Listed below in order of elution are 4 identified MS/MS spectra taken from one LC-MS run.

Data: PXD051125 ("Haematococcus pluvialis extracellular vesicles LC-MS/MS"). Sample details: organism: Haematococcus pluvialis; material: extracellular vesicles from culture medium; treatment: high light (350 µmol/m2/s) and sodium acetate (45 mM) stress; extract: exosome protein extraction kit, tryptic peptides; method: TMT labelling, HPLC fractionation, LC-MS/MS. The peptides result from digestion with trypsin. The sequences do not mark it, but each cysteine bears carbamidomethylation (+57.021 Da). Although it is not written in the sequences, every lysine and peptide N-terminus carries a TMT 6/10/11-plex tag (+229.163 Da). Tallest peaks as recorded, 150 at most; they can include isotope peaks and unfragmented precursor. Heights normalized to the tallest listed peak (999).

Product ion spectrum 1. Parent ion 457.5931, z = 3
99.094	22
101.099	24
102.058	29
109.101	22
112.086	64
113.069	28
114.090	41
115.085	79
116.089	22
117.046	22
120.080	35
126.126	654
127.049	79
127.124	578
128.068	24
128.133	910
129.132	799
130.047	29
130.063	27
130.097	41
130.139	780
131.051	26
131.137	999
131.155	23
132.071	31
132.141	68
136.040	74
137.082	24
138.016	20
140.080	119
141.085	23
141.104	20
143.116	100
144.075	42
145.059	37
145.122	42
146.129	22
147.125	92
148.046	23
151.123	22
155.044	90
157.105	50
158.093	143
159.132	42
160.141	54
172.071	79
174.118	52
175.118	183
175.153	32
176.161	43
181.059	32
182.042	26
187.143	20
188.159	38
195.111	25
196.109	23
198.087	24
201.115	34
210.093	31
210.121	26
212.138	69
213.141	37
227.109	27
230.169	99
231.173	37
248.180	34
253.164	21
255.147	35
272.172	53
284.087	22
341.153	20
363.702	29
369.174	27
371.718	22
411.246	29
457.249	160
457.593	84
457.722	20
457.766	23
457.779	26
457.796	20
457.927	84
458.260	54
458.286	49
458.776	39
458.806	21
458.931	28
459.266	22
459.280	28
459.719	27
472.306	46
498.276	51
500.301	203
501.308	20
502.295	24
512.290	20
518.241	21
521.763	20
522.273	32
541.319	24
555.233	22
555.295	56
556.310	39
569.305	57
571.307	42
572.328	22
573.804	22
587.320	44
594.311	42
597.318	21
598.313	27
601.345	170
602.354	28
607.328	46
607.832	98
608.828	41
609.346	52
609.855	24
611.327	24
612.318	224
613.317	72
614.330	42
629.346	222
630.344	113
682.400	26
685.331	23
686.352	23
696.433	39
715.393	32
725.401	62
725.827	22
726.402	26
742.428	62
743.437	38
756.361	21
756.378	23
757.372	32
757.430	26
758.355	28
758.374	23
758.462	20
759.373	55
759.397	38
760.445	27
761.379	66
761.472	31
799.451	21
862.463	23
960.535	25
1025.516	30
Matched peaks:
175.12,y1 +R
272.17,y2 +P
572.33,y5 +GSR
371.72,y7 2+ +LG
521.76,y10 2+ +GNE
500.30,b3 +VGN
629.35,b4 +E
742.43,b5 +L
799.45,b6 +G
158.09,y1-NH3
255.15,y2-NH3
411.25,y3-NH3
498.28,y4-NH3
555.30,y5-NH3
1025.52,y10-NH3
611.33,b4-H2O
612.32,b4-NH3
725.40,b5-NH3
472.31,a3
601.35,a4
457.59,precursor 3+
112.09,imm R-NH3
230.17,cleaved tag
126.13,reporter ion
127.12,reporter ion
128.13,reporter ion
129.13,reporter ion
130.14,reporter ion
131.14,reporter ion
132.14,reporter ion iso1
231.17,cleaved tag iso1
501.31,b3 iso1
613.32,b4-NH3 iso1
726.40,b5-NH3 iso1
743.44,b5 iso1
Peptide call: VGNELGGSRPR
Conf.: 99%
Other possibilities: none
Chemical formula: C54[13C]4H100N19[15N]O18; Stretches of unproven order: G2-N3, G7-R9

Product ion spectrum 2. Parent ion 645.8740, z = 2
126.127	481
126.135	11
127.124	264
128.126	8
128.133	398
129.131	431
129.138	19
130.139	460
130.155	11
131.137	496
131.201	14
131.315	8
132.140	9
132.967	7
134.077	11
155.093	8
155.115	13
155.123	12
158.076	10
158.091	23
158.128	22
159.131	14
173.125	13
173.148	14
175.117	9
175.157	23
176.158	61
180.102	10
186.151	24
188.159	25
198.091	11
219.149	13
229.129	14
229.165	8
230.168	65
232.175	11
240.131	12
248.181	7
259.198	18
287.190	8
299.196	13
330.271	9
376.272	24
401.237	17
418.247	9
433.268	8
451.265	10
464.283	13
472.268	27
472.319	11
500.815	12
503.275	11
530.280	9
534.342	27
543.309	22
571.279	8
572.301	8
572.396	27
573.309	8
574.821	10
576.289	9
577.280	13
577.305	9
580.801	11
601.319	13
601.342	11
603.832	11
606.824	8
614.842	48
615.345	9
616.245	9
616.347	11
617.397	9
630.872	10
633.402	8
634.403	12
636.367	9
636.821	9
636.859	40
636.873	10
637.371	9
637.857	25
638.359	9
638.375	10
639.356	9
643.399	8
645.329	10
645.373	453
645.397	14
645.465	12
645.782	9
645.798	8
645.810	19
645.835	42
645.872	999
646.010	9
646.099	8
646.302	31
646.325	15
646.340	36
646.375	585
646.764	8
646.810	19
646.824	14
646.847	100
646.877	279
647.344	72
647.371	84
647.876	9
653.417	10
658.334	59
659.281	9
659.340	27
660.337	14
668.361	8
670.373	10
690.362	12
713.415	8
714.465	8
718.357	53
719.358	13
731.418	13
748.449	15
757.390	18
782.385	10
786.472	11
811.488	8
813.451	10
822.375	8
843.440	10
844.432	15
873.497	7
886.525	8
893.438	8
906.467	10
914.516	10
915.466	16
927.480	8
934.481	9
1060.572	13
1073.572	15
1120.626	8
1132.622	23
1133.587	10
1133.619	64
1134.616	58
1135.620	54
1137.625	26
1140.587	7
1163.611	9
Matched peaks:
376.27,y1 +K
534.34,y3 +SA
633.40,y4 +V
748.45,y5 +D
287.19,b1 +G
401.24,b2 +N
472.27,b3 +A
543.31,b4 +A
658.33,b5 +D
757.39,b6 +V
844.43,b7 +S
915.47,b8 +A
731.42,y5-NH3
873.50,y7-NH3
259.20,a1
636.87,precursor-H2O 2+
645.87,precursor 2+
230.17,cleaved tag
126.13,reporter ion
126.14,reporter ion
127.12,reporter ion
128.13,reporter ion
128.13,reporter ion
129.13,reporter ion
129.14,reporter ion
130.14,reporter ion
131.14,reporter ion
132.14,reporter ion iso1
637.37,precursor-H2O 2+ iso1
659.34,b5 iso1
660.34,b5 iso2
Peptide call: GNAADVSAK
Conf.: 99%
Other possibilities: none
Chemical formula: C49[13C]8H97N13[15N]2O18; Stretches of unproven order: none

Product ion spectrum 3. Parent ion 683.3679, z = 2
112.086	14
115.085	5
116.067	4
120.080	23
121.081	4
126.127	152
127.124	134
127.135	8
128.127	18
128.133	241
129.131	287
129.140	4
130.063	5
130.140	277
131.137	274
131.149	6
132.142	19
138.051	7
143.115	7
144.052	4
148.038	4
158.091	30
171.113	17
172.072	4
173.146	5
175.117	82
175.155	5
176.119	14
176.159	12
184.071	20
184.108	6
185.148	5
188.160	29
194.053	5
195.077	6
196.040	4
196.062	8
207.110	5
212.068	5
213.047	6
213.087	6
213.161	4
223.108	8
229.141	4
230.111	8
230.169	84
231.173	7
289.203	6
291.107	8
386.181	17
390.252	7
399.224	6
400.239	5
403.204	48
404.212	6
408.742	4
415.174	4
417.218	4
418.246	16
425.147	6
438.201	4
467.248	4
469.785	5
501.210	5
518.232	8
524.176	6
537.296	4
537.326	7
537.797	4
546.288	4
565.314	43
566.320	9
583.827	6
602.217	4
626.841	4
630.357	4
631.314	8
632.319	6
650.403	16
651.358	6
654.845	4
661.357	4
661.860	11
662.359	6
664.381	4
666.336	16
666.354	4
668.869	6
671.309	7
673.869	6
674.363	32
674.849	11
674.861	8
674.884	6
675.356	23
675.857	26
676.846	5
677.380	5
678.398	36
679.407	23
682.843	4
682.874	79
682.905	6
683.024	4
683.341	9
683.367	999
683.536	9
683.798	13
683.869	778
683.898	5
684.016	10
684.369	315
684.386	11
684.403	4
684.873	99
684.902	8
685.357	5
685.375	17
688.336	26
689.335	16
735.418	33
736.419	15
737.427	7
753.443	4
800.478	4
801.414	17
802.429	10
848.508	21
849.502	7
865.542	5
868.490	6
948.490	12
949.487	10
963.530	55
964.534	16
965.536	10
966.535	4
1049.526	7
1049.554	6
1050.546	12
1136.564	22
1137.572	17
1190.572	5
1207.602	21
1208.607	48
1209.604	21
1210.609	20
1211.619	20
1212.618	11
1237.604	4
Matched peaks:
175.12,y1 +R
403.20,y3 +NN
518.23,y4 +D
631.31,y5 +L
688.34,y6 +G
801.41,y7 +L
948.49,y8 +F
1049.53,y9 +T
418.25,b2 +ST
565.31,b3 +F
678.40,b4 +L
735.42,b5 +G
848.51,b6 +L
963.53,b7 +D
158.09,y1-NH3
386.18,y3-NH3
501.21,y4-NH3
671.31,y6-NH3
400.24,b2-H2O
289.20,a1
390.25,a2
537.33,a3
650.40,a4
674.36,precursor-H2O 2+
674.85,precursor-NH3 2+
683.37,precursor 2+
143.12,int LG-CO
171.11,int LG
399.22,int LGLD
112.09,imm R-NH3
120.08,imm F
230.17,cleaved tag
126.13,reporter ion
127.12,reporter ion
127.14,reporter ion
128.13,reporter ion
128.13,reporter ion
129.13,reporter ion
129.14,reporter ion
130.14,reporter ion
131.14,reporter ion
131.15,reporter ion
132.14,reporter ion iso1
176.12,y1 iso1
231.17,cleaved tag iso1
566.32,b3 iso1
632.32,y5 iso1
674.86,precursor-H2O 2+ iso1
679.41,b4 iso1
683.87,precursor 2+ iso1
684.37,precursor 2+ iso2
684.87,precursor 2+ iso3
689.34,y6 iso1
736.42,b5 iso1
737.43,b5 iso2
949.49,y8 iso1
964.53,b7 iso1
965.54,b7 iso2
966.54,b7 iso3
Peptide call: STFLGLDNNR
Conf.: 99%
Other possibilities: none
Chemical formula: C56[13C]4H97N16[15N]O19; Stretches of unproven order: none

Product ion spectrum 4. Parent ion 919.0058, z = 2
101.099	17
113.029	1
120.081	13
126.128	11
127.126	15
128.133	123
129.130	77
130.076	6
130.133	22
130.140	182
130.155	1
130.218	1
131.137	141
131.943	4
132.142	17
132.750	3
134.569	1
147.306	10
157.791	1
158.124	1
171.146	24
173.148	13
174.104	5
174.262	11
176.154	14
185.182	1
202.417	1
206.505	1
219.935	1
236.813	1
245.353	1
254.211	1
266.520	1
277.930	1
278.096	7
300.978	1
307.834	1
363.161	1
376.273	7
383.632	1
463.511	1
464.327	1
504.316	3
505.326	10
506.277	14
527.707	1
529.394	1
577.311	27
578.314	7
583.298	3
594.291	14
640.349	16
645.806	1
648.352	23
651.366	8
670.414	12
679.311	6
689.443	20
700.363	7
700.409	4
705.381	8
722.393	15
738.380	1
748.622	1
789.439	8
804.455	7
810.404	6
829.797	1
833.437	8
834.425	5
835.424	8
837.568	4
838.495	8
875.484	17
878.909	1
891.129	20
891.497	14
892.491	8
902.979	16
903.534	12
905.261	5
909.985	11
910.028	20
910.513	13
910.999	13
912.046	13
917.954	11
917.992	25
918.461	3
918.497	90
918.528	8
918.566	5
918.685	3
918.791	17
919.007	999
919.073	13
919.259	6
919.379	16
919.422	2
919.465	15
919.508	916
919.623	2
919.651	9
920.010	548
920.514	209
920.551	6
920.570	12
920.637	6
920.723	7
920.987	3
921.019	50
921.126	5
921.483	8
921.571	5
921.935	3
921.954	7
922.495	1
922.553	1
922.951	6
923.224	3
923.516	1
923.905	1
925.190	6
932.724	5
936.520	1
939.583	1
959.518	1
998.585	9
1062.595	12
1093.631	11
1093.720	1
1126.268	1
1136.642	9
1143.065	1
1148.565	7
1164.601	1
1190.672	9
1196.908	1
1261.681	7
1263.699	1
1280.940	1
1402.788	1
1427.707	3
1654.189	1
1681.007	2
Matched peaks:
376.27,y1 +K
505.33,y2 +E
689.44,y4 +IA
804.46,y5 +D
891.50,y6 +S
506.28,b2 +EF
577.31,b3 +A
648.35,b4 +A
705.38,b5 +G
833.44,b6 +Q
1148.57,b9 +ISD
1261.68,b10 +I
909.99,precursor-H2O 2+
910.51,precursor-NH3 2+
919.01,precursor 2+
120.08,imm F
126.13,reporter ion
127.13,reporter ion
128.13,reporter ion
129.13,reporter ion
130.13,reporter ion
130.14,reporter ion
131.14,reporter ion
132.14,reporter ion iso1
578.31,b3 iso1
Peptide call: EFAAGQISDIAEK
Conf.: 99%
Other possibilities: none
Chemical formula: C76[13C]8H135N17[15N]2O26; Stretches of unproven order: E1-F2